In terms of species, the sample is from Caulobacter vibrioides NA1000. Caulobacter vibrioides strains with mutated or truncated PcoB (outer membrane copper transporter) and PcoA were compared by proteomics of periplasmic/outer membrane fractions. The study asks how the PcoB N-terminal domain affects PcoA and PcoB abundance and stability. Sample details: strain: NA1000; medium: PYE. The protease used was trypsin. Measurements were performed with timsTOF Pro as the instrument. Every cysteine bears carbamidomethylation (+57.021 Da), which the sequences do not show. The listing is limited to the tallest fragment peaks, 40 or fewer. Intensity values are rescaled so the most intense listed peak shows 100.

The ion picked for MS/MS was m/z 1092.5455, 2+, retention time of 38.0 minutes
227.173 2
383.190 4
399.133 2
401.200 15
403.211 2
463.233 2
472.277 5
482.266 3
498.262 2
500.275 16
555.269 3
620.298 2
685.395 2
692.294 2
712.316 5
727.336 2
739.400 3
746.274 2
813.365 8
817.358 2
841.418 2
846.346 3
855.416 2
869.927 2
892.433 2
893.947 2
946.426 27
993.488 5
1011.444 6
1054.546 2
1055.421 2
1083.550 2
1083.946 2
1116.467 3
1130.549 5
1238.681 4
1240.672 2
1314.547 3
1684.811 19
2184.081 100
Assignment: SIAEVPN[Deamidated]GATIAIPNDASTEGR (toss-up)
Annotation: 2184.081 is precursor | 946.426 is y9 | 1684.811 is y17 | 500.275 is b5 | 401.200 is b4 | 1130.549 is y11 | 472.277 is a5 | 383.190 is b4-H2O | 1238.681 is b13 | 482.266 is b5-H2O | 620.298 is y6 | 1083.550 is precursor-H2O++ | 1054.546 is b11 | 892.433 is y18++